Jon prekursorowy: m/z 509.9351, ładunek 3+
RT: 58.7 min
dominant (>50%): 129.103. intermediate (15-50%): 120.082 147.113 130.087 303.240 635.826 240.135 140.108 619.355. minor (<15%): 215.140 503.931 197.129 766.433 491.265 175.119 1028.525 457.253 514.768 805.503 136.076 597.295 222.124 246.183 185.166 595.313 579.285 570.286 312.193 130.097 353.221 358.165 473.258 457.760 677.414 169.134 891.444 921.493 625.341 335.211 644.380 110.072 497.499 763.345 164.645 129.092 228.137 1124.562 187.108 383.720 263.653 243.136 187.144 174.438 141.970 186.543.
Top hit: EKLEDFFKNMVK
Match confidence: 99%
Next best: nothing close
Modified residues: none | Formula: C70H110N16O20S | Calculated monoisotopic mass: 1526.7803 Da | Share of listed intensity explained: 64% | Bond coverage: 9 of 11 | Taxon: Homo sapiens | Residues whose order the peaks leave open: E1-K2, N9-M10
What each peak is: 120.082: imm(F), 129.103: y1-H2O, 130.087: y1-NH3, 147.113: y1, 215.140: internal LE-CO, 240.135: b2-H2O, 243.136: internal LE, 246.183: y2, 353.221: b3-H2O, 383.720: y6^2, 457.253: y7^2, 473.258: y4-H2O, 491.265: y4, 503.931: parent-H2O^3, 514.768: y8^2, 570.286: y9-H2O^2, 579.285: y9^2, 597.295: b5-H2O, 619.355: y5, 635.826: y10^2, 766.433: y6, 1028.525: y8

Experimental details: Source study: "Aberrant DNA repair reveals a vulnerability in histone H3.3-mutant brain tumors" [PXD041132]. The biological material was derived from Homo sapiens. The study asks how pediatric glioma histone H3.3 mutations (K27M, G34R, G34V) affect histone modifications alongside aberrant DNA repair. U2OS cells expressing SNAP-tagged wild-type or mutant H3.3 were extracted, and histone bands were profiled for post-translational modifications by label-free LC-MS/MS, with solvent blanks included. Experimental condition: strain: U2OS; material: cells (histone gel bands from total extract). The digest was prepared with trypsin. Run on Q Exactive HF, fragmented with HCD.